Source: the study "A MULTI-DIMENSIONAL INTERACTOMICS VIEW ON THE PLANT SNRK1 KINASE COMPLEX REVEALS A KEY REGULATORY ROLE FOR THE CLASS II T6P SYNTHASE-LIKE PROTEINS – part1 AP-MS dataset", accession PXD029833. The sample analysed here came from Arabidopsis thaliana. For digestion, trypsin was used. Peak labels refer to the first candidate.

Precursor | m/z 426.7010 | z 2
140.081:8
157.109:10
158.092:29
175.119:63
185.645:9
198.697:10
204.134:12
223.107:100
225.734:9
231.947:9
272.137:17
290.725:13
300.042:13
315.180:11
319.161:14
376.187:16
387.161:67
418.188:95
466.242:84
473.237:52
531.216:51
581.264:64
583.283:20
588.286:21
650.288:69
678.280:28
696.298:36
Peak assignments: [(175.119, "y1+ +R"), (466.242, "y4+ +GSF"), (581.264, "y5+ +D"), (696.298, "y6+ +D"), (272.137, "b2+ +RD"), (387.161, "b3+ +D"), (531.216, "b5+ +GS"), (678.280, "b6+ +F"), (157.109, "y1-H2O+"), (158.092, "y1-NH3+"), (650.288, "a6+"), (418.188, "precursor-NH3++")]
What it could be:
  RDDGSFR 0.99
PTMs: none | Molecular formula: C34H53N13O13 | Calculated mass: 851.3886 Da | Error: -1.3 ppm | Cleavages seen: 5 of 6 | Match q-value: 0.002 | Measured neutral mass: 851.387 Da | Specificity: one end was not made by the enzyme | Order taken from the database: G4-S5